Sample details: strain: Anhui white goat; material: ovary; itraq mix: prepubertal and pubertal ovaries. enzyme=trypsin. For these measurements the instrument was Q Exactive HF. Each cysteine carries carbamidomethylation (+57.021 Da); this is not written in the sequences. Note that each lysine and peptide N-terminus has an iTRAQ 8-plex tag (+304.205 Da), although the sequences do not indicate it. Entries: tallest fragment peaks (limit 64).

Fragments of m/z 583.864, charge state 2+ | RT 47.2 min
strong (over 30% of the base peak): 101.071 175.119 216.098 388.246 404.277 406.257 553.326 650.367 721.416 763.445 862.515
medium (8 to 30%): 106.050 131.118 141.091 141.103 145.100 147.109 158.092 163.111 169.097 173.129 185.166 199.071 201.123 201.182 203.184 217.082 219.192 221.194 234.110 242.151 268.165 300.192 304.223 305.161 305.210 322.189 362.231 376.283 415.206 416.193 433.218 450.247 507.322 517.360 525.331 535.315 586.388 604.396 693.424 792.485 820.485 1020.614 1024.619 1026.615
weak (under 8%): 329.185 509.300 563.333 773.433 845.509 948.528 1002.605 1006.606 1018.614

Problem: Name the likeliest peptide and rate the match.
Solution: VLSLQFR, 99%

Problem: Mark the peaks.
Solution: 175.119 = y1 | 322.189 = y2 | 450.247 = y3 | 563.333 = y4 | 650.367 = y5 | 763.445 = y6 | 404.277 = b1 | 517.360 = b2 | 604.396 = b3 | 158.092 = y1-NH3 | 305.161 = y2-NH3 | 433.218 = y3-NH3 | 586.388 = b3-H2O | 376.283 = a1 | 329.185 = SLQ internal | 101.071 = imm(Q)